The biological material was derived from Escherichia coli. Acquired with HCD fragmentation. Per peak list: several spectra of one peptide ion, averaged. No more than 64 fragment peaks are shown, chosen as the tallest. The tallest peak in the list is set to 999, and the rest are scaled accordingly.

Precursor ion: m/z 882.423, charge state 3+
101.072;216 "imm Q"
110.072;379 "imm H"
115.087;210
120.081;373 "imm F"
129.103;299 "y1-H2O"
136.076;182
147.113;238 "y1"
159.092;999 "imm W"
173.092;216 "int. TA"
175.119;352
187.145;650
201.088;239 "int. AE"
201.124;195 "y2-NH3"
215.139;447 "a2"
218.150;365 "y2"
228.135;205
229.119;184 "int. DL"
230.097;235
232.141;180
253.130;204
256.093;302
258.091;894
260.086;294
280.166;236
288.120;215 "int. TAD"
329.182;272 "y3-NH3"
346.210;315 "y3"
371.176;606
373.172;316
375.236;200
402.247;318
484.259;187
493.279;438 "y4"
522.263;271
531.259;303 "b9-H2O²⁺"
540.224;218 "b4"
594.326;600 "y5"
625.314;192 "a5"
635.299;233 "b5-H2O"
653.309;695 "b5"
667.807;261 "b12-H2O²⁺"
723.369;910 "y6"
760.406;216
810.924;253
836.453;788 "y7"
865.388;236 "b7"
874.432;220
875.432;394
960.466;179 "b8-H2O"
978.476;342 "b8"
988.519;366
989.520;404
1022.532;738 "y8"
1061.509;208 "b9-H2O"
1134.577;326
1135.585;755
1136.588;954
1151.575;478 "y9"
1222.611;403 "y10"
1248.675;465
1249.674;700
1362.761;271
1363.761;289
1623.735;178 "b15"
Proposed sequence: ELC[+57.0215]HLPDLTADSAAEWLETFQAK, probability 0.99
Modified residues: carbamidomethylation on C3; Chemical formula: C117H177N29O39S; Explained intensity: 52%; Cleavages seen: 14 of 22